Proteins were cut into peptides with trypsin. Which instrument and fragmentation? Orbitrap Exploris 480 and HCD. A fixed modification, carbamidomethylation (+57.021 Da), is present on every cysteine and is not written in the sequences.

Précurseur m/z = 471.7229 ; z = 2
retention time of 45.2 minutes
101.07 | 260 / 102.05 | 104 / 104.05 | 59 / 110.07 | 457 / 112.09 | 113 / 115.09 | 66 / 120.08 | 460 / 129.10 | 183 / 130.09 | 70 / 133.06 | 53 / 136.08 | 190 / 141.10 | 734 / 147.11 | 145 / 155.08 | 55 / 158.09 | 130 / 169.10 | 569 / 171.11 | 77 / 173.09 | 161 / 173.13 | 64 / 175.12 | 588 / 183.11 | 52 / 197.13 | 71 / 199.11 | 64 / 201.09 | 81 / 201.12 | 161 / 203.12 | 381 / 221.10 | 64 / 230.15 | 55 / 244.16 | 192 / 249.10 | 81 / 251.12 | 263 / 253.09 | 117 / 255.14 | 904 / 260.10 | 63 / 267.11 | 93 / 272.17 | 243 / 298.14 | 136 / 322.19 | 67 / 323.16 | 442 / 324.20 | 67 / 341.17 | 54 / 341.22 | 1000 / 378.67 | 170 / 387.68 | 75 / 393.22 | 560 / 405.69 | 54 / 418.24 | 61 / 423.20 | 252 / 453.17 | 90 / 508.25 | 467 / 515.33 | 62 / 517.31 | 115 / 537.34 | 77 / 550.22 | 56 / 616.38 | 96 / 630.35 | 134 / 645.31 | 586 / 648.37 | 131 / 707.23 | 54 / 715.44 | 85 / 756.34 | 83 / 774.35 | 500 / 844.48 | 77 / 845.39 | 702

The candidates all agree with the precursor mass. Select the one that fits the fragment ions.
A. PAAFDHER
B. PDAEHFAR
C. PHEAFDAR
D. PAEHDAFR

D, namely PAEHDAFR. Matched b and y ions per candidate: 6 for A, 5 for B, 4 for C and 13 for D.

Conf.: 0.99
Fragment assignments: 141.10 [a2] | 845.39 [y7] | 175.12 [y1] | 645.31 [y5] | 169.10 [b2] | 393.22 [y3] | 774.35 [y6] | 508.25 [y4] | 120.08 [imm. F] | 110.07 [imm. H] | 323.16 [y5++] | 423.20 [y7++] | 378.67 [y6-H2O++] | 173.09 [int(AE-CO)] | 298.14 [b3] | 158.09 [y1-NH3] | 253.09 [int(HD)] | 112.09 [imm. R-NH3] | 102.05 [imm. E] | 267.11 [int(EH)] | 453.17 [int(AEHD)] | 756.34 [y6-H2O] | 201.09 [int(AE)] | 249.10 [int(EH-H2O)] | 387.68 [y6++] | 322.19 [y2] | 550.22 [b5]